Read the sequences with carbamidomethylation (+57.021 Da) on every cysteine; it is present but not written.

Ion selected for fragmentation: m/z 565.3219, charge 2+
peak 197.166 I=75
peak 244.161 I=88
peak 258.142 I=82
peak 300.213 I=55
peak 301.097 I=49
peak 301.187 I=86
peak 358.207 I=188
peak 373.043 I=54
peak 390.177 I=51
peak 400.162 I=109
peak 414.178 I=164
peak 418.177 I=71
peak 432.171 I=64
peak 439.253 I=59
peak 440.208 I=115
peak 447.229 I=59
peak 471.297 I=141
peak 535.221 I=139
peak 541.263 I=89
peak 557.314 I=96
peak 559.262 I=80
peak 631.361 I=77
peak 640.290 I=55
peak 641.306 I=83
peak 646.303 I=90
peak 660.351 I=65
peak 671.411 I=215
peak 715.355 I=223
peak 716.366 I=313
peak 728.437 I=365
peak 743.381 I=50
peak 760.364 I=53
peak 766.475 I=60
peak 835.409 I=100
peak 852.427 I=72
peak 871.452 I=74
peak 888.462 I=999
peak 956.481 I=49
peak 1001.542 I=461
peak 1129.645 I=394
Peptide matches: {"KLCGTVLGGPK": "99%"}
Elemental formula: C49H88N14O14S | Calculated monoisotopic mass: 1128.6325 Da | Share of listed intensity explained: 54% | Source protein: Cathepsin B (Ctsb, P10605) | Order not shown by the fragments: T5-V6, P10-K11
Fragment assignments: 244.161 -> y2; 301.187 -> y3; 358.207 -> y4; 471.297 -> y5; 671.411 -> y7; 728.437 -> y8; 888.462 -> y9; 1001.542 -> y10; 871.452 -> y9-NH3; 1129.645 -> prec; 418.177 -> internal-CGTV

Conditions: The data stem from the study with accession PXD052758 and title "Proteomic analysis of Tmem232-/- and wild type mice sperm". The material is from Mus musculus. Sample conditions: material: sperm from caudal epididymis; time: 8 weeks old; multiplexed genotypes: Tmem232 knockout and wild type. Proteins were subjected to digestion with trypsin. Tandem mass spectra were obtained on timsTOF Pro. Fragment peaks have been charge-reduced to 1+ wherever their charge could be determined.